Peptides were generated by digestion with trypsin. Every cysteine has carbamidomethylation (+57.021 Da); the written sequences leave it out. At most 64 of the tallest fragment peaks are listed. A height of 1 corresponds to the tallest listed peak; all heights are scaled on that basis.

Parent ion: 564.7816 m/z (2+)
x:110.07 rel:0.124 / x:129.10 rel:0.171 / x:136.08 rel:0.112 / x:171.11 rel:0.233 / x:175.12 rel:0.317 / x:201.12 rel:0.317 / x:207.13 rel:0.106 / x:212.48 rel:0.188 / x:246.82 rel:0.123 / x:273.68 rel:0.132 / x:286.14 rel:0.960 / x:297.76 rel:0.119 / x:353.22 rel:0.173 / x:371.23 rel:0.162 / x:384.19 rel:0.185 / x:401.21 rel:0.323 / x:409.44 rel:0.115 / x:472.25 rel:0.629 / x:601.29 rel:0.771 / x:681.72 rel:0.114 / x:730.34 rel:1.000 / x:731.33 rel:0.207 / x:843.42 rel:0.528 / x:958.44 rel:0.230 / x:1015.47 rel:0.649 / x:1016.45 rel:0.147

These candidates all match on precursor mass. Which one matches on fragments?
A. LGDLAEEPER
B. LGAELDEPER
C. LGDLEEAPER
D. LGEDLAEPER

C; LGDLEEAPER.

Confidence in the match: almost certain
Peaks accounted for: y1 at 175.12; y3 at 401.21; y4 at 472.25; y5 at 601.29; y6 at 730.34; y7 at 843.42; y8 at 958.44; y9 at 1015.47; b2 at 171.11; b3 at 286.14; y3-NH3 at 384.19